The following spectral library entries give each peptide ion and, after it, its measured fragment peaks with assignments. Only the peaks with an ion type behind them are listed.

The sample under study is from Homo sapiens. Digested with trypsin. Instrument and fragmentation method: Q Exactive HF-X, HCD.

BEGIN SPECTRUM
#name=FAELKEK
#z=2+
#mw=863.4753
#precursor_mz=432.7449
120.081|100 [imm(F)]
191.118|36 [a2]
129.102|23 [y1-H2O]
219.113|20 [b2]
646.377|16 [y5]
717.413|14 [y6]
86.097|11 [imm(L/I)]
147.113|10 [y1]
517.335|8 [y4]
84.081|8 [imm(K-NH3)]
359.210|5 [y6++]
404.250|5 [y3]
628.366|4 [y5-H2O]
276.156|4 [y2]
130.086|4 [y1-NH3]
102.055|4 [imm(E)]
348.155|4 [b3]
258.144|3 [y2-H2O]
242.186|3 [int. LK]
314.686|3 [y5-H2O++]
500.268|3 [int. ELKE]
END SPECTRUM
Certainty: 0.99